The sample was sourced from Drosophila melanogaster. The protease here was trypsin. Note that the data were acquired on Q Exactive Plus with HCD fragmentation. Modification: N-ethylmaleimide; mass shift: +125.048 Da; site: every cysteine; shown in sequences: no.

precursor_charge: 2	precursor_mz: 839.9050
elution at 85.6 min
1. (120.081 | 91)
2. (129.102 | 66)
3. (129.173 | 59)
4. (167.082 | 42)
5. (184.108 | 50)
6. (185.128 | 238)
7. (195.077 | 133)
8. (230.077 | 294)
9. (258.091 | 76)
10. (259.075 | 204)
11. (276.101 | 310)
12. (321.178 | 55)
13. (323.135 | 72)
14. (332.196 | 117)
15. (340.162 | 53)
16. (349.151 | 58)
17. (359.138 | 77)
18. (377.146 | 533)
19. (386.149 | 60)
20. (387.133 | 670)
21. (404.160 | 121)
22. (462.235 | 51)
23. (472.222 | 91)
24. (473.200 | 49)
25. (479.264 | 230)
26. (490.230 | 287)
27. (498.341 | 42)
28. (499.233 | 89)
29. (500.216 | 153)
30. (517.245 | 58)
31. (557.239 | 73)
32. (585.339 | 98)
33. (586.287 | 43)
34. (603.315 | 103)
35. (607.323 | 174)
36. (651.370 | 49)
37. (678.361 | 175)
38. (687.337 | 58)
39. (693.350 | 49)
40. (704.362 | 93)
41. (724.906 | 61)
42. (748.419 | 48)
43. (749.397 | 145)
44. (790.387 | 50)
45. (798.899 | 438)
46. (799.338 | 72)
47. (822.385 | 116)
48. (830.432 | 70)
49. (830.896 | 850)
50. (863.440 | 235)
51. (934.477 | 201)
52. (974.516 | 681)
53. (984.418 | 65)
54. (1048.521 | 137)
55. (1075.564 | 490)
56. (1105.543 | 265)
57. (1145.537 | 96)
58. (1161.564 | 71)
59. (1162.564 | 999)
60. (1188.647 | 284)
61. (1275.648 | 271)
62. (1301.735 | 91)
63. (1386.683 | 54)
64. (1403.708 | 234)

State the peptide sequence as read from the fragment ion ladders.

The neutral mass is 1677.795 Da for the 2+ precursor at m/z 839.9050.

With water plus a proton (19.018) as the starting point, the y ladder from the C-terminus reads:
y1 185.128: +166.110 = R(+10.01)
y2 332.196: +147.068 = F
y3 479.264: +147.068 = F
y4 607.323: +128.059 = Q
y5 678.361: +71.038 = A
y6 749.397: +71.036 = A
y7 863.440: +114.043 = N
y8 934.477: +71.037 = A
y9 1048.521: +114.044 = N
y10 1105.543: +57.022 = G
y11 1162.564: +57.021 = G
y12 1275.648: +113.084 = L/I
y13 1403.708: +128.060 = Q
Between the last y ion and the whole peptide (MH+): 275.09 = possibly M(+15.99) + Q (order not shown)

From the N-terminus, the b series, with one proton (1.007) as its origin:
b2 276.101: +275.094 = possibly M(+15.99) + Q (order not shown)
b3 404.160: +128.059 = Q
b4 517.245: +113.085 = L/I

These steps get as far as [gap 275.094]QLGGNANAAQFFR[Label:13C(6)15N(4)], leaving the gaps open. I and L are not distinguished.

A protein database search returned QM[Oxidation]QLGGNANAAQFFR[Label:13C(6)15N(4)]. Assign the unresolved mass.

Gap 275.094 -> QM[Oxidation] (275.094)
The whole peptide comes to 1677.792 Da, against 1677.795 measured.

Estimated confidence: 99%
Peaks accounted for: 185.128 -> y1, 332.196 -> y2, 479.264 -> y3, 607.323 -> y4, 678.361 -> y5, 749.397 -> y6, 863.440 -> y7, 934.477 -> y8, 1048.521 -> y9, 1105.543 -> y10, 1162.564 -> y11, 1275.648 -> y12, 1403.708 -> y13, 276.101 -> b2, 404.160 -> b3, 517.245 -> b4, 462.235 -> y3-NH3, 1145.537 -> y11-NH3, 1386.683 -> y13-NH3, 258.091 -> b2-H2O, 259.075 -> b2-NH3, 340.162 -> b3-CH4SO, 386.149 -> b3-H2O, 387.133 -> b3-NH3, 499.233 -> b4-H2O, 500.216 -> b4-NH3, 557.239 -> b5-NH3, 799.338 -> b8-NH3, 984.418 -> b10-NH3, 830.896 -> p-H2O 2+, 120.081 -> imm F